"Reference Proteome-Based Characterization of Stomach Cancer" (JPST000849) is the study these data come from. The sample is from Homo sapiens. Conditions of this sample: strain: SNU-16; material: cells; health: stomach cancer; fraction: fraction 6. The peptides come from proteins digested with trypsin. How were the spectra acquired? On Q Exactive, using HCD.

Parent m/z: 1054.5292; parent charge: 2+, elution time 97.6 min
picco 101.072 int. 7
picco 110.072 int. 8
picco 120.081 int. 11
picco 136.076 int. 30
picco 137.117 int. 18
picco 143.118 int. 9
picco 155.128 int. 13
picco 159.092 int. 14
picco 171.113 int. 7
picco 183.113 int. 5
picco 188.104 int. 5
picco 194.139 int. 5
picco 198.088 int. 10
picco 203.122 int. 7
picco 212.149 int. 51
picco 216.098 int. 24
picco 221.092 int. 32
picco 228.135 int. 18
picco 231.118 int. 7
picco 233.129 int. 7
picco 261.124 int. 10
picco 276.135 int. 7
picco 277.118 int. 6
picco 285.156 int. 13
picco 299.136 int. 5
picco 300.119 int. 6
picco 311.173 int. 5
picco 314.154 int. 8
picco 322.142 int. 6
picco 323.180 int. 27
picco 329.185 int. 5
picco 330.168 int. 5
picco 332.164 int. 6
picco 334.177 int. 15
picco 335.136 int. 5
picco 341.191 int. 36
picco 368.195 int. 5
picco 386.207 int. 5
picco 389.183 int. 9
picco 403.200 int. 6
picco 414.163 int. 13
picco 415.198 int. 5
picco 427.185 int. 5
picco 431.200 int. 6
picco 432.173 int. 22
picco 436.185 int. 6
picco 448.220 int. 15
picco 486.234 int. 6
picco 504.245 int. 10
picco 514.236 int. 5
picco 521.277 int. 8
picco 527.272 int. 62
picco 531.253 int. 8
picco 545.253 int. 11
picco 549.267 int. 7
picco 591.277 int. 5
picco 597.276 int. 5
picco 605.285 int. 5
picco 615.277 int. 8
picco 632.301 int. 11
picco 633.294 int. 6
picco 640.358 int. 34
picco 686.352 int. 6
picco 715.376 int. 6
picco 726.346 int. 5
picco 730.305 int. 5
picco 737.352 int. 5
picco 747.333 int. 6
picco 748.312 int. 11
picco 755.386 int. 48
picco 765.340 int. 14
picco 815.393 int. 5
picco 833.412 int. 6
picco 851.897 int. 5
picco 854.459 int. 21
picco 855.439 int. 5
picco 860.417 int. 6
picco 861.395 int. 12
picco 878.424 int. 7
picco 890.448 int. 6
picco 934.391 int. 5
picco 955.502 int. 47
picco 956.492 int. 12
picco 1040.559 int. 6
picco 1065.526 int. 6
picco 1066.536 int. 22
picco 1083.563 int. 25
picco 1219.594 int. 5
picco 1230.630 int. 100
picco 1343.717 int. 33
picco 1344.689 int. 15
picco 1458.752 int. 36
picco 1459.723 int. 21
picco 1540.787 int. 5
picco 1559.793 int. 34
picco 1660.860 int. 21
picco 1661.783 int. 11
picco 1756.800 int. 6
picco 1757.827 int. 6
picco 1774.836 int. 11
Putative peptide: YGINTTDIFQTVDLWEGK[+8.0142]
Confidence: high, 99%
Other candidates: none in contention
Elemental formula: C90[13C]6H142N20[15N]2O31 | Monoisotopic mass: 2107.0353 Da | Share of listed intensity explained: 74% | Backbone bonds with an ion: 16 of 17 | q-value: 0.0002 | Organism: Homo sapiens | Neutral mass: 2107.044 Da
Fragment matches: Q immonium (101.072), F immonium (120.081), Y immonium (136.076), y1-H2O (137.117), internal-GI-CO (143.118), y1 (155.128), W immonium (159.092), internal-GI (171.113), internal-NT-CO (188.104), y2-H2O (194.139), internal-NT-H2O (198.088), y2 (212.149), internal-NT (216.098), b2 (221.092), internal-IN (228.135), internal-FQ (276.135), internal-GIN (285.156), internal-INT-H2O (311.173), y3-H2O (323.180), internal-INT (329.185), internal-TDI (330.168), b3 (334.177), y3 (341.191), internal-GINT (386.207), internal-DLW (415.198), b4-NH3 (431.200), internal-NTTD (432.173), b4 (448.220), internal-LWEG (486.234), internal-DIFQ (504.245), a5 (521.277), y4 (527.272), b5-H2O (531.253), b5 (549.267), b6-H2O (632.301), b6-NH3 (633.294), y5 (640.358), a7 (737.352), b7-H2O (747.333), b7-NH3 (748.312), y6 (755.386), b7 (765.340), y7 (854.459), b8-H2O (860.417), b8-NH3 (861.395), b8 (878.424), y8 (955.502), y9-NH3 (1066.536), y9 (1083.563), y10 (1230.630), y11 (1343.717), y12 (1458.752), y13 (1559.793)